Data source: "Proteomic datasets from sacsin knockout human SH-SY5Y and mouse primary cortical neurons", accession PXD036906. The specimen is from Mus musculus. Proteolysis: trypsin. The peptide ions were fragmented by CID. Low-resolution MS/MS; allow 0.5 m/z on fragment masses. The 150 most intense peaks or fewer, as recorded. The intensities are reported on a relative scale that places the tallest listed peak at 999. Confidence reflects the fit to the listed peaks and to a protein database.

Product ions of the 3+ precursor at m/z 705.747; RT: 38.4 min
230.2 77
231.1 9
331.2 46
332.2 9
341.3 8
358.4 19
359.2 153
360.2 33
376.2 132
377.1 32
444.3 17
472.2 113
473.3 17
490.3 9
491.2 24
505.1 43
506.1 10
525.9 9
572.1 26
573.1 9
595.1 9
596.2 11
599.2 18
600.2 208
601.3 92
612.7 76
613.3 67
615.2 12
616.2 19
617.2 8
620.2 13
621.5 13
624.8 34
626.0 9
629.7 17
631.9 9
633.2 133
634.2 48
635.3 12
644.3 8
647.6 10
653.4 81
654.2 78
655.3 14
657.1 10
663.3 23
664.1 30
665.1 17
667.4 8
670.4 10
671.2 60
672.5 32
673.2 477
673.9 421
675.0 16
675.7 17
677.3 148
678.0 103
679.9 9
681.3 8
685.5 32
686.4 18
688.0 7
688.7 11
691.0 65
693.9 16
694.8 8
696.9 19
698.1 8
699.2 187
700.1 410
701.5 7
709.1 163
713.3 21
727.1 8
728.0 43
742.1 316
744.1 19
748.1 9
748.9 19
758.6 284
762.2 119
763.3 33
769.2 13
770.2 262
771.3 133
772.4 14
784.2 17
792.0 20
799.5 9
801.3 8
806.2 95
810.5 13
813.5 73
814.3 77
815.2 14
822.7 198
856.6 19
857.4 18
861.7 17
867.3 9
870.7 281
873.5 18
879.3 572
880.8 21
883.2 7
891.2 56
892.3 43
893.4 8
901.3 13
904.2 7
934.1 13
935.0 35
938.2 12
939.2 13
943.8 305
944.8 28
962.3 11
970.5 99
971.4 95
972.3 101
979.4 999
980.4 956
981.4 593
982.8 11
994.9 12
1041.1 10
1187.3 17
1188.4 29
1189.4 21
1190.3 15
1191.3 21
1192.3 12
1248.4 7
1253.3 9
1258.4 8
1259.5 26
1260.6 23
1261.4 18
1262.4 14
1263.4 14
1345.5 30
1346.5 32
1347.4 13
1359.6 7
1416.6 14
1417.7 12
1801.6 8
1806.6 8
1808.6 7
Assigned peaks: 331.2 = a1 | 359.2 = b1 or y1-NH3 | 376.2 = y1 | 377.1 = y1 iso1 | 472.2 = b2 | 473.3 = b2 iso1 | 505.1 = y2 | 506.1 = y2 iso1 | 572.1 = a3 | 600.2 = b3 | 601.3 = b3 iso1 | 612.7 = b7++ | 624.8 = y6++ | 633.2 = y3 | 634.2 = y3 iso1 | 671.2 = a4 | 673.2 = y7++ | 677.3 = b8++ | 699.2 = b4 | 709.1 = y8++ | 742.1 = b9++ | 758.6 = y9++ | 762.2 = y4 | 763.3 = y4 iso1 | 770.2 = b5 | 771.3 = b5 iso1 | 806.2 = b10++ | 813.5 = y10-H2O++ | 822.7 = y10++ | 870.7 = b11++ or y11-NH3++ | 879.3 = y11++ | 891.2 = y5 | 1345.5 = y7
Candidates:
- [+229.1629]-ELQVAPK[+229.1629]EEQEK[+229.1629], 0.99
Modifications: a TMT 6/10/11-plex tag on the N-terminus, a TMT 6/10/11-plex tag on K7 and a TMT 6/10/11-plex tag on K12
Elemental formula: C85[13C]12H162N19[15N]3O29
Monoisotopic mass: 2114.2192 Da
Explained intensity: 43%
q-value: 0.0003
Taxon: Mus musculus
Stretches of unproven order: none